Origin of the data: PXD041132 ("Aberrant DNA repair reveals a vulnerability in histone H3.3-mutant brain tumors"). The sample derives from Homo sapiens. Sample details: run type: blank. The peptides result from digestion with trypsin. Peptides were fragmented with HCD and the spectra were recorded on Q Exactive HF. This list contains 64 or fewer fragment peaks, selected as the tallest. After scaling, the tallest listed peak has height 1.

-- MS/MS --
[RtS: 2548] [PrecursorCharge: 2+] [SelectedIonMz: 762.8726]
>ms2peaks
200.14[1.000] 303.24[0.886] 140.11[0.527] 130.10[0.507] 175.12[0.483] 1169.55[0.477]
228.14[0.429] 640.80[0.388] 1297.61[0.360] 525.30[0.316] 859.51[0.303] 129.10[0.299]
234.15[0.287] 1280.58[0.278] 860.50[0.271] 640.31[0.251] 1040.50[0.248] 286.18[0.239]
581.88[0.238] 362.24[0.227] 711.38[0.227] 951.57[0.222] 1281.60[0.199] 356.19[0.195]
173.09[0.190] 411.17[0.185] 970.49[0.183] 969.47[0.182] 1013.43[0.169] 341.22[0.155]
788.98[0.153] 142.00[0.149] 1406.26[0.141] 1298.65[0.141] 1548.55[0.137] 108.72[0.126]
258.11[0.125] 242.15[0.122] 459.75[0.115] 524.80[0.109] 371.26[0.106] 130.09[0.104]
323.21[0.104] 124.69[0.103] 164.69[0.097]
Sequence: NLQEAEEWYKSK
Estimated confidence: confident
Lower-ranked matches: n/a
Calculated monoisotopic mass: 1523.7256 Da
Observed mass: 1523.731 Da
Fragment ions:
* 129.10 = y1-18
* 130.09 = y1-17
* 200.14 = a2
* 228.14 = b2
* 234.15 = y2
* 242.15 = int. LQ
* 258.11 = int. QE
* 356.19 = b3
* 362.24 = y3
* 525.30 = y4
* 640.31 = y10-18^2
* 640.80 = y10-17^2
* 711.38 = y5
* 969.47 = y7
* 1040.50 = y8
* 1169.55 = y9
* 1280.58 = y10-17
* 1297.61 = y10